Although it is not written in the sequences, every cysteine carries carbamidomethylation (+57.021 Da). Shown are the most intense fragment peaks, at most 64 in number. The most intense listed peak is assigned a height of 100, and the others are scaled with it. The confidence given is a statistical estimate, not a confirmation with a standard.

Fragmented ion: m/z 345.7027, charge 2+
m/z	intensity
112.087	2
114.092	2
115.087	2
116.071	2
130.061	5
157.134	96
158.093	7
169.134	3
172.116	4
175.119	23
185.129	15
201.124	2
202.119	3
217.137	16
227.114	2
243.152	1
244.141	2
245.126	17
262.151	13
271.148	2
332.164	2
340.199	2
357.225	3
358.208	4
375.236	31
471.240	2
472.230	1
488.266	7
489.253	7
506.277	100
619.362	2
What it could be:
- AIMISR - 70%
- AIMLSR - 30%
The I/L forms fit the peaks equally well.
Fragment ions for the leading candidate:
- y4, 506.277
- a2, 157.134
- y3, 375.236
- y1, 175.119
- y2-NH3, 245.126
- b2, 185.129
- y2, 262.151
- y1-NH3, 158.093
- y4-H2O, 488.266
- y4-NH3, 489.253
- y3-NH3, 358.208
- y3-H2O, 357.225
- internal MIS, 332.164
- imm. R-NH3, 112.087
- y5, 619.362
- y2-H2O, 244.141
- internal IS, 201.124

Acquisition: Source species: Homo sapiens. Digestion enzyme: trypsin. The fragmentation method was HCD.